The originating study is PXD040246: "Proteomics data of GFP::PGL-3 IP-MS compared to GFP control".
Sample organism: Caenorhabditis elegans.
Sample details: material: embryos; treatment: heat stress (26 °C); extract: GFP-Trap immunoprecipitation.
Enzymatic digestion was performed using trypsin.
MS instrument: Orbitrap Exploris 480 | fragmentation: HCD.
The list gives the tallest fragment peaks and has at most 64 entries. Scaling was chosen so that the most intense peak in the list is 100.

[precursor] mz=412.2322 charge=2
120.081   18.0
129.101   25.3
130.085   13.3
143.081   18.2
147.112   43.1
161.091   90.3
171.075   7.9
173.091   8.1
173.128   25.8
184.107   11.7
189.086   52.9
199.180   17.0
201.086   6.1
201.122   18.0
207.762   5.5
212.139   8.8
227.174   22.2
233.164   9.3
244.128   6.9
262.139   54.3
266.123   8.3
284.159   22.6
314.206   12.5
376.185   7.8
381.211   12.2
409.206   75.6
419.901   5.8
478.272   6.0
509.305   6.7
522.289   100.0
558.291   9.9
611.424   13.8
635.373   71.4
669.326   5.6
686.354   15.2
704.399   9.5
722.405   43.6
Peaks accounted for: 522.289 (y4), 161.091 (a2), 409.206 (y3), 635.373 (y5), 262.139 (y2), 189.086 (b2), 722.405 (y6), 147.112 (y1), 173.128 (internal SI-CO), 129.101 (y1-H2O), 284.159 (b3-H2O), 227.174 (internal IL), 120.081 (Imm-F), 201.122 (internal SI), 199.180 (internal IL-CO), 130.085 (y1-NH3), 314.206 (internal SIL), 704.399 (y6-H2O), 171.075 (b2-H2O), 376.185 (internal LFD), 244.128 (y2-H2O)
Assignment: TSILFDK
Posterior probability: 99%
Mods: none
Calculated monoisotopic mass: 822.4487 Da
Share of listed intensity explained: 83%
Taxon: Caenorhabditis elegans
Measured neutral mass: 822.450 Da